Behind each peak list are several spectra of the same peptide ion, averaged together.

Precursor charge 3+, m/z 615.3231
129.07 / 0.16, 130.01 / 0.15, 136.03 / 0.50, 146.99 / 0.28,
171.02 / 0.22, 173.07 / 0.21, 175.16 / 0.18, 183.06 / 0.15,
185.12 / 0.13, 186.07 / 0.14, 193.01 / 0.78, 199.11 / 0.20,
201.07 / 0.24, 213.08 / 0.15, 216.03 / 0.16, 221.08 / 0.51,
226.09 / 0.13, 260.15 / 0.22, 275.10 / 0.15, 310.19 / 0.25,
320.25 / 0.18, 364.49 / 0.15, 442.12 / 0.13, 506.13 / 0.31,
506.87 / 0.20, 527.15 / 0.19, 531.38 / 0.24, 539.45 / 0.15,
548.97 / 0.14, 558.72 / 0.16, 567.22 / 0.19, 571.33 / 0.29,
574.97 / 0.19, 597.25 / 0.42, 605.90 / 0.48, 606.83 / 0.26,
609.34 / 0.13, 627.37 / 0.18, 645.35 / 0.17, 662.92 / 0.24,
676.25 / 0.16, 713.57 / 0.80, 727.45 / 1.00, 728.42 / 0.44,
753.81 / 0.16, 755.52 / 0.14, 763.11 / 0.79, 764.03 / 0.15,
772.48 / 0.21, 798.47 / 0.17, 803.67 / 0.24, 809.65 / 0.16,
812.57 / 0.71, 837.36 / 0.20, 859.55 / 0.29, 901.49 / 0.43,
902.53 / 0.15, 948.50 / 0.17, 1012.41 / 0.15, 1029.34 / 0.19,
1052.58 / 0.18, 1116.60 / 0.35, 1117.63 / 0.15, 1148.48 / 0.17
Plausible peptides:
  GYVVTNN(deam)HVVDNATVIK - moderate
  GYVVTN(deam)NHVVDNATVIK - very weak
Source protein: Periplasmic serine endoprotease DegP (degP, P0C0V0) | Location: 124-140 | Species: Escherichia coli
Identified fragments (first sequence):
129.07 / 0.16 y1-H2O, 130.01 / 0.15 ?, 136.03 / 0.50 imm Y, 146.99 / 0.28 y1,
171.02 / 0.22 ?, 173.07 / 0.21 ?, 175.16 / 0.18 ?, 183.06 / 0.15 ?,
185.12 / 0.13 ?, 186.07 / 0.14 ?, 193.01 / 0.78 a2, 199.11 / 0.20 ?,
201.07 / 0.24 ?, 213.08 / 0.15 ?, 216.03 / 0.16 ?, 221.08 / 0.51 b2,
226.09 / 0.13 ?, 260.15 / 0.22 y2, 275.10 / 0.15 ?, 310.19 / 0.25 ?,
320.25 / 0.18 b3, 364.49 / 0.15 ?, 442.12 / 0.13 ?, 506.13 / 0.31 ?,
506.87 / 0.20 ?, 527.15 / 0.19 ?, 531.38 / 0.24 y5, 539.45 / 0.15 y10-H2O^2,
548.97 / 0.14 ?, 558.72 / 0.16 ?, 567.22 / 0.19 ?, 571.33 / 0.29 ?,
574.97 / 0.19 ?, 597.25 / 0.42 ?, 605.90 / 0.48 y11^2, 606.83 / 0.26 ?,
609.34 / 0.13 precursor-H2O^3, 627.37 / 0.18 y6-H2O, 645.35 / 0.17 y6, 662.92 / 0.24 y12^2,
676.25 / 0.16 ?, 713.57 / 0.80 y13^2, 727.45 / 1.00 ?, 728.42 / 0.44 ?,
753.81 / 0.16 ?, 755.52 / 0.14 ?, 763.11 / 0.79 y14^2, 764.03 / 0.15 ?,
772.48 / 0.21 ?, 798.47 / 0.17 ?, 803.67 / 0.24 ?, 809.65 / 0.16 ?,
812.57 / 0.71 y15^2, 837.36 / 0.20 ?, 859.55 / 0.29 y8, 901.49 / 0.43 ?,
902.53 / 0.15 ?, 948.50 / 0.17 ?, 1012.41 / 0.15 ?, 1029.34 / 0.19 ?,
1052.58 / 0.18 ?, 1116.60 / 0.35 ?, 1117.63 / 0.15 ?, 1148.48 / 0.17 ?

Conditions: Organism of origin: Escherichia coli. The fragmentation method was HCD. Low-resolution MS/MS; allow 0.5 m/z on fragment masses.